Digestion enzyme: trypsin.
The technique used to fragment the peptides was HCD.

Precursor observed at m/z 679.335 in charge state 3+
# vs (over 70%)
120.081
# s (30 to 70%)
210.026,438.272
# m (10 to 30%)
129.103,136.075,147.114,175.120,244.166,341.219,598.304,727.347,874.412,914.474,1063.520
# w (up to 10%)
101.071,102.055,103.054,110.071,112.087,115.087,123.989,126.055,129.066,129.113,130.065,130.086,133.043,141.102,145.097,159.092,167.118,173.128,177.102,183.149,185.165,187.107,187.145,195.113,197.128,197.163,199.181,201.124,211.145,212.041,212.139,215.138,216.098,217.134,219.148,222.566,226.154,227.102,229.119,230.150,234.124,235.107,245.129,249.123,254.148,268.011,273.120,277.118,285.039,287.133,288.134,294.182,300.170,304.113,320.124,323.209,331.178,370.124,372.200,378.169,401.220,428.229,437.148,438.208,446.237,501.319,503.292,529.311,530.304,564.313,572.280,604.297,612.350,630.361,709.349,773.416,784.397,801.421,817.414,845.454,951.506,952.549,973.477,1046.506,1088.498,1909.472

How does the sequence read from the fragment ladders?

Precursor m/z 679.335 at 3+ works out to 2034.983 Da neutral mass.

We read the y series from the C-terminus, starting from water plus a proton (19.018):
y1 147.114: +128.096 = K
y2 244.166: +97.052 = P
y3 341.219: +97.053 = P
y4 438.272: +97.053 = P
y5 598.304: +160.032 = C(+57.02)
y6 727.347: +129.043 = E
y7 874.412: +147.065 = F
y8 973.477: +99.065 = V
y9 1088.498: +115.021 = D
From the end of the y ladder to the whole peptide (MH+): 947.49 = residues left unassigned

Take a proton (1.007) as the start and read the b series from the N-terminus:
b2 230.150: +229.143 = maybe K + T; order not shown
b4 529.311: +299.161 = maybe L/I + W; order not shown
b5 630.361: +101.050 = T
b7 801.421: +171.060 = maybe G + N; order not shown
b9 1063.520: +262.099 = maybe D + F, or M + M; order not shown

The complement of y 1088.498 lies 147.08 from b 801.421: F

From these steps alone: [229.143 Da][299.161 Da]T[171.060 Da]FDVFEC[Carbamidomethyl]PPPK.

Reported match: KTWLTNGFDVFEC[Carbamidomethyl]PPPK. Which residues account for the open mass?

229.143 Da is KT, whose residues add up to 229.143.
299.161 Da is WL, whose residues add up to 299.163.
171.060 Da is NG, whose residues add up to 171.064.
Peptide mass: 2034.987 Da (calculated).

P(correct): 0.99
Fragment annotation:
| m/z | ion |
|---|---|
| 102.055 | Imm-E |
| 120.081 | Imm-F |
| 129.103 | y1-18 |
| 130.086 | y1-17 |
| 133.043 | Imm-C(cam) |
| 147.114 | y1 |
| 159.092 | Imm-W |
| 167.118 | PP-28 internal |
| 187.145 | LT-28 internal |
| 195.113 | PP internal |
| 197.128 | LT-18 internal |
| 212.139 | b2-18 |
| 215.138 | LT internal |
| 216.098 | TN internal |
| 226.154 | y2-18 |
| 230.150 | b2 |
| 244.166 | y2 |
| 249.123 | FE-28 internal |
| 273.120 | TNG internal |
| 277.118 | FE internal |
| 288.134 | TW internal |
| 300.170 | WL internal |
| 320.124 | GFD internal |
| 323.209 | y3-18 |
| 341.219 | y3 |
| 401.220 | b7^2 |
| 437.148 | FEC[Carbamidomethyl] internal |
| 438.272 | y4 |
| 501.319 | a4 |
| 529.311 | b4 |
| 598.304 | y5 |
| 612.350 | b5-18 |
| 630.361 | b5 |
| 727.347 | y6 |
| 784.397 | b7-17 |
| 801.421 | b7 |
| 874.412 | y7 |
| 973.477 | y8 |
| 1046.506 | b9-17 |
| 1063.520 | b9 |
| 1088.498 | y9 |